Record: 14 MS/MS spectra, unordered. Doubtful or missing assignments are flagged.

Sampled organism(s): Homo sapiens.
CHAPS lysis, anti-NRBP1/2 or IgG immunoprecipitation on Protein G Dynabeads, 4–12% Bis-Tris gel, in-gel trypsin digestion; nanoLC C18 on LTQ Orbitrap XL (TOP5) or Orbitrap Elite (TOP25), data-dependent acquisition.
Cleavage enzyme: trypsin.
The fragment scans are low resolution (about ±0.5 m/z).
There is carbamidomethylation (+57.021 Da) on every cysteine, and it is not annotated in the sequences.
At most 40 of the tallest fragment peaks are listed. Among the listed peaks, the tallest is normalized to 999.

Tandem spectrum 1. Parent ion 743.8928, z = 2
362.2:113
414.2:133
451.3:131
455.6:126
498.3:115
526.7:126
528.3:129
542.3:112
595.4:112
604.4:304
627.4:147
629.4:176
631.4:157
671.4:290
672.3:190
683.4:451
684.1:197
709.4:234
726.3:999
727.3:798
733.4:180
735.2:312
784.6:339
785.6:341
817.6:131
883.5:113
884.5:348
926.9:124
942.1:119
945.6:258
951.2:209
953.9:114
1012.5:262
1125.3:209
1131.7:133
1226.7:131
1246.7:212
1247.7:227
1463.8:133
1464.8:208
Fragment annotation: {"b6": 784.6, "precursor-H2O++": 735.2, "y5": 604.4, "b5": 671.4, "b8": 1012.5, "y8": 945.6, "y10": 1246.7, "y9": 1131.7, "b10": 1226.7, "b7": 883.5, "y3": 362.2, "b4": 542.3}
ID: (+26.02)-TLDWEIVELTNK [probable]
Precursor mass error: -0.3 ppm
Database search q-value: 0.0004
Protein match: Tight junction-associated protein 1 (TJAP1, Q5JTD0)

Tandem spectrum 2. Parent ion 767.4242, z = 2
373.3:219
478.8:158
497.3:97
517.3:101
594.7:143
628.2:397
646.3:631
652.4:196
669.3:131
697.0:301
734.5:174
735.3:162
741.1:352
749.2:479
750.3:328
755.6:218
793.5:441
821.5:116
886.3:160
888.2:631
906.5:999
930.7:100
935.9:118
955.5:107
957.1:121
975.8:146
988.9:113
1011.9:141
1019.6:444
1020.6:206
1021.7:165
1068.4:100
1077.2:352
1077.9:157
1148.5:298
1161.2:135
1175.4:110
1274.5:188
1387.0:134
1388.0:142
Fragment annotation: {"y8": 906.5, "y6": 646.3, "b7": 888.2, "y9": 1019.6, "y7": 793.5, "b5": 628.2, "b6": 741.1, "y10": 1148.5, "y3": 373.3, "y9 M+1": 1020.6, "b11": 1274.5, "b4-H2O": 497.3}
ID: (+42.01)-ETIEILFSEGLIK [favoured]

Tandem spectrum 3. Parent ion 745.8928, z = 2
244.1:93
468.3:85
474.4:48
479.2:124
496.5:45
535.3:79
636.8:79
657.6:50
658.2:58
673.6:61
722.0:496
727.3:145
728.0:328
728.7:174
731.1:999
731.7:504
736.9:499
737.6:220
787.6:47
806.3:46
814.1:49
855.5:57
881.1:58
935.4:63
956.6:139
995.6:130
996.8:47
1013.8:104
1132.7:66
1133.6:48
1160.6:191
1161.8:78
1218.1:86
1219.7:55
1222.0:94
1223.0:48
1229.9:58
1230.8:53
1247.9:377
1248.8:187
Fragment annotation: {"precursor-H2O++": 736.9, "b11": 1247.9, "b10": 1160.6, "b11 M+1": 1248.8, "b8": 956.6, "y9": 995.6, "b8++ or b4-NH3": 479.2, "b9": 1013.8, "y11": 1222.0, "y2": 244.1, "a4": 468.3, "y5": 535.3, "b10 M+1": 1161.8, "a10": 1132.7, "b11-H2O": 1229.9, "b7": 855.5, "a11": 1219.7, "y11 M+1": 1223.0, "b4": 496.5}
ID: (+26.02)-SRLICQATGFSPK [favoured]

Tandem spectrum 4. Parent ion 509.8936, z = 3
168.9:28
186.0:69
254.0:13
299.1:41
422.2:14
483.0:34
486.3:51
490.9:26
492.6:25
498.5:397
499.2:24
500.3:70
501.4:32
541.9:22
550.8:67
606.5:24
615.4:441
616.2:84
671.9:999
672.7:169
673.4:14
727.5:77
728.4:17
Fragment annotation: {"y10++": 671.9, "y9++": 615.4, "b2": 186.0, "y8++": 550.8, "y7++": 486.3, "b3": 299.1, "y8-H2O++": 541.9}
ID: GQIEEQKEM(+15.99)M(+31.99)EK [uncertain]

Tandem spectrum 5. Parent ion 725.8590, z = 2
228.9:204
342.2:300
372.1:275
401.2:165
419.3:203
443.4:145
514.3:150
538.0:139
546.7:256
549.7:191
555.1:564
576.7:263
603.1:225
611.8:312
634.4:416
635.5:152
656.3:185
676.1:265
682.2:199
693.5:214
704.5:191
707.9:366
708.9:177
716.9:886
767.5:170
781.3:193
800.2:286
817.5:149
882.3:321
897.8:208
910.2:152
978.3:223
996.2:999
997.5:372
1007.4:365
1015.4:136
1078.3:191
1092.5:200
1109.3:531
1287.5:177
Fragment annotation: {"y8": 996.2, "precursor-H2O++": 716.9, "y9++": 555.1, "y9": 1109.3, "y5": 634.4, "y7": 882.3, "y10++": 611.8, "b3": 342.2, "b7-NH3": 800.2, "y8-H2O": 978.3, "b2": 228.9, "y3": 419.3, "y6": 781.3, "b11-NH3": 1287.5, "y3-H2O": 401.2, "y5 M+1": 635.5, "b7": 817.5, "b9-NH3": 1015.4}
ID: DLLLNTM(+15.99)SQE(+14.02)EK [uncertain] or DLLLNTM(+15.99)SQEE(+14.02)K [uncertain]
These differ only in where the modification sits.
Protein match: DNA-dependent protein kinase catalytic subunit (PRKDC, P78527)

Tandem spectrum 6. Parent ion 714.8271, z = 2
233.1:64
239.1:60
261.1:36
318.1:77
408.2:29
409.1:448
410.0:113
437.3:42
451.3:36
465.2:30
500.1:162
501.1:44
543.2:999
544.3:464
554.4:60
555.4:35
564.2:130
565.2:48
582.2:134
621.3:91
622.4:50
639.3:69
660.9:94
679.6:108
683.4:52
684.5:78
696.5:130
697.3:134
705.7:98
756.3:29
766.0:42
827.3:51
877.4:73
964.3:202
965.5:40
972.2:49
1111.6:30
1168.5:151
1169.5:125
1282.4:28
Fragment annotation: {"y9": 964.3, "y11": 1168.5, "b11": 1169.5, "precursor-H2O++": 705.7, "b3": 318.1, "y8": 877.4, "a2": 233.1, "b7": 827.3, "a4": 437.3, "y9 M+1": 965.5, "b2": 261.1, "y10": 1111.6, "b4": 465.2, "b12": 1282.4}
ID: (+26.02)-AYGFSCDGEGVLK [favoured]

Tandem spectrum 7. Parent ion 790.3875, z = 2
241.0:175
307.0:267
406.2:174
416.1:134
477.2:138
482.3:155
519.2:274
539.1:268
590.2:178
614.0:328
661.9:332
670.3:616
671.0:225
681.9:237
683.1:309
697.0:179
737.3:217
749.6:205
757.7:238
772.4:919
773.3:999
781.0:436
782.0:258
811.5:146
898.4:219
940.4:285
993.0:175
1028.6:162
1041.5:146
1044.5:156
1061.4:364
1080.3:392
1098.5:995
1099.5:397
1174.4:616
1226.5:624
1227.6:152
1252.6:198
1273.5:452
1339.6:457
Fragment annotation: {"y9": 1098.5, "y10": 1226.5, "y11++": 670.3, "b10": 1174.4, "y11": 1339.6, "b11": 1273.5, "precursor-H2O++": 781.0, "y9 M+1": 1099.5, "b9": 1061.4, "y10++": 614.0, "y7": 940.4, "y4": 519.2, "b5": 539.1, "y2": 307.0, "b8": 898.4, "b2": 241.0, "y3": 406.2, "b4": 482.3, "y10 M+1": 1227.6, "y8": 1041.5, "y6": 811.5}
ID: (+26.02)-DVLQGTEEYLVCK [probable]
Precursor mass error: +0.3 ppm
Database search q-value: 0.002

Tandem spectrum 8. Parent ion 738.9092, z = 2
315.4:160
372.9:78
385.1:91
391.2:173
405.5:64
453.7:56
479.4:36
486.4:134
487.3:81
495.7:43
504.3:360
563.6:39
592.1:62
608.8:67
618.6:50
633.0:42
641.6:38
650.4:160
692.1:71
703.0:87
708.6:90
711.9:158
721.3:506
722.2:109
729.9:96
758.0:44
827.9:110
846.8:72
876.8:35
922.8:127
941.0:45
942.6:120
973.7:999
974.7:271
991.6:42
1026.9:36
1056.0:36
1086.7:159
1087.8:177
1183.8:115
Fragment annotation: {"y8": 973.7, "b4": 504.3, "y8 M+1": 974.7, "b3": 391.2, "y5": 650.4, "y9": 1086.7, "b4-H2O": 486.4, "b10": 1183.8, "precursor-H2O++": 729.9, "y7": 876.8}
ID: (+42.01)-SNFLPLLNIEFK [outside chance]

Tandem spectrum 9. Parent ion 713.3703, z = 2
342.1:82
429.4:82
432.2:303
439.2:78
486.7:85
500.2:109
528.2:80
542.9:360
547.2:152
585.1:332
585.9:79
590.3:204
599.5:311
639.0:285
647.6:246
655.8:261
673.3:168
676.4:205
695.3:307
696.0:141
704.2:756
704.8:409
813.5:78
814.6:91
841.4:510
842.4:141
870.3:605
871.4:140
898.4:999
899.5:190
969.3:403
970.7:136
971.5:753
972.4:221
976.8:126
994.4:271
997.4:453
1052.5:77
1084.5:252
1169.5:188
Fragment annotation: {"precursor-H2O++": 704.2, "y9": 971.5, "y8": 870.3, "y10++": 542.9, "y11++": 599.5, "y4": 432.2, "b9": 994.4, "y12++": 655.8, "y10": 1084.5, "y9 M+1": 972.4, "y6": 676.4, "y11-H2O++": 590.3, "y5": 547.2, "y8 M+1": 871.4, "b3": 342.1, "a5": 528.2, "y7": 813.5}
ID: DLLLTGHEDGTVR [probable]
Precursor mass error: +0.1 ppm

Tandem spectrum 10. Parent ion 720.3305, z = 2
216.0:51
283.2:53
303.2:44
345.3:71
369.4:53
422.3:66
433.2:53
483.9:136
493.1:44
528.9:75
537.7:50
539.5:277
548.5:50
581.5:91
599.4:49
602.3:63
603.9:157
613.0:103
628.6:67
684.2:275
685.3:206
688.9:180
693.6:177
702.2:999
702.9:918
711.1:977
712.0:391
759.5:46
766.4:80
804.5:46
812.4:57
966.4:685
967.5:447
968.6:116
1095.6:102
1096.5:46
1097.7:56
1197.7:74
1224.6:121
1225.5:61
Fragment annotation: {"precursor-H2O++": 711.1, "y8": 966.4, "y8 M+1": 967.5, "y9-H2O++": 539.5, "y5": 684.2, "y10-H2O++": 603.9, "y8++": 483.9, "y10": 1224.6, "y10++": 613.0, "y9": 1095.6, "b3": 345.3, "y10 M+1": 1225.5, "y6": 812.4, "b2": 216.0, "y9++": 548.5, "y9 M+1": 1096.5}
ID: SQEEPGKGSFW(+31.99)R [outside chance]

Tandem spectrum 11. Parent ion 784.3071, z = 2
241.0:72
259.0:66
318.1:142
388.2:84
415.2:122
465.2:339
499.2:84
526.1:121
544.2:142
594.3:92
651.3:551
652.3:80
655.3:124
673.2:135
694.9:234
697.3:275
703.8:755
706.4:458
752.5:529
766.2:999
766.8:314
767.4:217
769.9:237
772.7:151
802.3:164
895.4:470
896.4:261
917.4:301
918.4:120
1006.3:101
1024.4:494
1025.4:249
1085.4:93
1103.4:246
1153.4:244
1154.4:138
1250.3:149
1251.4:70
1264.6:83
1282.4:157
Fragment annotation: {"y6": 766.2, "b12++": 703.8, "y5": 651.3, "y8": 1024.4, "y7": 895.4, "y11++": 706.4, "y3": 465.2, "b8": 917.4, "y11-H2O++": 697.3, "y7 M+1": 896.4, "y8 M+1": 1025.4, "b10": 1103.4, "y9": 1153.4, "b7": 802.3, "y10": 1282.4, "b11": 1250.3, "y2": 318.1, "b5": 544.2, "y9 M+1": 1154.4, "b6": 673.2, "b6-H2O": 655.3, "b4": 415.2, "b5-H2O": 526.1, "b8 M+1": 918.4, "y8-H2O": 1006.3, "b10-H2O": 1085.4, "y4": 594.3, "y10-H2O": 1264.6, "y5 M+1": 652.3, "b11 M+1": 1251.4}
ID: GVEEEEEDGEM(+15.99)RE(+14.02) [probable]
Precursor mass error: +0.3 ppm
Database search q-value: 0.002
Protein match: Small nuclear ribonucleoprotein F (SNRPF, P62306)

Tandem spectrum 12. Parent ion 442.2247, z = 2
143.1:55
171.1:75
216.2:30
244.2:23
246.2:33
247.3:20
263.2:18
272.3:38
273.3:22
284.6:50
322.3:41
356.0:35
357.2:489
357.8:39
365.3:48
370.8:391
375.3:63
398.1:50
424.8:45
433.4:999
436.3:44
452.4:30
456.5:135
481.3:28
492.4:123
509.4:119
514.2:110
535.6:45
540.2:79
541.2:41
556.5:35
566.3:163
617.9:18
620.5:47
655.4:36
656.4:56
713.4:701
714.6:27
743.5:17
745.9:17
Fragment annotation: {"precursor-H2O++": 433.4, "y6": 713.4, "y6++ or b4-H2O": 357.2, "y5": 566.3, "y4-NH3": 492.4, "y4": 509.4, "b2": 171.1, "b4": 375.3, "a2": 143.1, "y3": 452.4, "y2-H2O": 244.2}
ID: AVFGGW(+3.99)SR [probable]
Precursor mass error: +0.1 ppm
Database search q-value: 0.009
Protein match: Patatin-like phospholipase domain-containing protein 6 (PNPLA6, Q8IY17)

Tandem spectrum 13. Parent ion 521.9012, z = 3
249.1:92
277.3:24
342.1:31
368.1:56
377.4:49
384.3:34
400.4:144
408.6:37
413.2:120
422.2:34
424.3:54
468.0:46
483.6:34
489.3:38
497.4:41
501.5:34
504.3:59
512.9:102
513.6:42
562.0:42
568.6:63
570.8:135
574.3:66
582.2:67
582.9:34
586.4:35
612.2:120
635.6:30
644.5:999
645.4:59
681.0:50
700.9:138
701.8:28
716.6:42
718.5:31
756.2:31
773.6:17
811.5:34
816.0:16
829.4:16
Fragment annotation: none made
ID: no reliable match

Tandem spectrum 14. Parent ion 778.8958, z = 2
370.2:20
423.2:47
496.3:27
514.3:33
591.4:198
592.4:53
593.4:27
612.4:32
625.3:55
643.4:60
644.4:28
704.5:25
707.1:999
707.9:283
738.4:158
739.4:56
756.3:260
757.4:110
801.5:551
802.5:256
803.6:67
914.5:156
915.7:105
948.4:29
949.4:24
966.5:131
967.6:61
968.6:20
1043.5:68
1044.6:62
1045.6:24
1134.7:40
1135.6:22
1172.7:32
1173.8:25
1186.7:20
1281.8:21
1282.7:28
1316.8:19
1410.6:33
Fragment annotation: {"y12++": 707.1, "y7": 801.5, "b7": 756.3, "y7 M+1": 802.5, "y5": 591.4, "b7-H2O": 738.4, "y8": 914.5, "b9": 966.5, "b7 M+1": 757.4, "y8 M+1": 915.7, "y9": 1043.5, "b9 M+1": 967.6, "b6": 643.4, "b7-H2O M+1": 739.4, "b6-H2O": 625.3, "y5 M+1": 592.4, "y3": 423.2, "b11": 1134.7, "b5": 514.3, "b13": 1410.6, "b9-H2O": 948.4, "b6 M+1": 644.4, "b5-H2O": 496.3, "y6": 704.5, "b11 M+1": 1135.6, "b12": 1281.8, "y10": 1186.7}
ID: GSPEE(+14.02)ELPLPAFEK [uncertain] or GSPE(+14.02)EELPLPAFEK [uncertain]
These differ only in where the modification sits.
Protein match: Tight junction-associated protein 1 (TJAP1, Q5JTD0)